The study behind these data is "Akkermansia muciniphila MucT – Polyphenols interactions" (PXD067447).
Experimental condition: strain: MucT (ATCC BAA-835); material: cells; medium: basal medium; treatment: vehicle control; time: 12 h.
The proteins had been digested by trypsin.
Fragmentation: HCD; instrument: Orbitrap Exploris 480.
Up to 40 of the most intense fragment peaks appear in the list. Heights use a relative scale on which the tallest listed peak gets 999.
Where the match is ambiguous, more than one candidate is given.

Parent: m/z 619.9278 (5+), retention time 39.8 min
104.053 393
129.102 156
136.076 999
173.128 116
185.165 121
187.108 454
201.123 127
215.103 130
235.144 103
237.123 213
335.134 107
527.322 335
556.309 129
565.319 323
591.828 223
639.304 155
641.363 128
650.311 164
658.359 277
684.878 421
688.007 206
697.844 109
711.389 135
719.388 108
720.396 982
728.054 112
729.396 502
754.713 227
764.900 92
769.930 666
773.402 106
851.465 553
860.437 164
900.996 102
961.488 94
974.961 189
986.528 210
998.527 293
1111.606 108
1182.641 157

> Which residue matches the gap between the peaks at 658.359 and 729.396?
The peaks are 71.037 apart, matching alanine (A) with residue mass 71.037.

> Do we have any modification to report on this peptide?
No.

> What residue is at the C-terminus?
Lysine, i.e. K.

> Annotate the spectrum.
136.076 immonium Y; 720.396 y14++; 769.930 y15++; 851.465 y16++; 729.396 b7; 187.108 internal SV; 684.878 y13++; 104.053 immonium M; 527.322 b5; 998.527 y9; 658.359 b6; 591.828 y11++; 986.528 y19++; 860.437 b8; 1182.641 y11; 129.102 y1-H2O; 639.304 b12-H2O++; 711.389 b7-H2O; 556.309 y10++; 641.363 y12++; 697.844 b13++; 1111.606 y10; 335.134 internal YGN; 900.996 y17++; 961.488 b9

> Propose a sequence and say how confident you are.
KDLGLMAMTYGNVYVASVALGAKDEHTLK, probability 0.99

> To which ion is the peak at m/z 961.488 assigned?
The signal at m/z 961.488 corresponds to b9, namely the first 9 residues (KDLGLMAMT), charge 1+.

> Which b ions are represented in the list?
b5, b6, b7, b8, b9 and b13.

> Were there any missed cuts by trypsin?
It contains 2, located after K1 and K23.

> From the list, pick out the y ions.
y9, y10, y11, y12, y13, y14, y15, y16, y17 and y19.